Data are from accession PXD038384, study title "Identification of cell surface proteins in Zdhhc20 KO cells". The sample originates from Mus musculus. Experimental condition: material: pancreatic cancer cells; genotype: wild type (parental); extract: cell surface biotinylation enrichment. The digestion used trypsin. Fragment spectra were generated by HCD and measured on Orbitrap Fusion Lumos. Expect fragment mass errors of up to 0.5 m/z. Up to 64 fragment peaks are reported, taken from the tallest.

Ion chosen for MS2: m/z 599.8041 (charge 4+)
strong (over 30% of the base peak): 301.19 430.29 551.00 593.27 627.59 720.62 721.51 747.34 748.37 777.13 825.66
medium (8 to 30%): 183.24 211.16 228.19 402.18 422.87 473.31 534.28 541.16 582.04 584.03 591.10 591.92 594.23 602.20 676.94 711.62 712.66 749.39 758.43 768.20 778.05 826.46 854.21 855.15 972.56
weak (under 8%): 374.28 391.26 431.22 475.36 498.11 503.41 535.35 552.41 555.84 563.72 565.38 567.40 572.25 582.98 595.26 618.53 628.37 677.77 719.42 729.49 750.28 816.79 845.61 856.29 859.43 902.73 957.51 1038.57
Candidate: RASDYPGPLSVSSHSRPEAPGTK
Probability: 0.99
Close rivals: n/a
Modifications: none
Error: -0.3 ppm
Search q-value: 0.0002
Organism: Mus musculus
Marked peaks: 402.18 = y4 | 473.31 = y5 | 602.20 = y6 | 584.03 = y11++ | 627.59 = y12++ | 676.94 = y13++ | 720.62 = y14++ | 777.13 = y15++ | 825.66 = y16++ | 551.00 = y16+++ | 854.21 = y17++ | 902.73 = y18++ | 228.19 = b2 | 430.29 = b4 | 593.27 = b5 | 747.34 = b7 | 374.28 = b7++ | 422.87 = b8++ | 957.51 = b9 | 572.25 = b11++ | 211.16 = b2-NH3 | 431.22 = b4 13C | 594.23 = b5 13C | 748.37 = b7 13C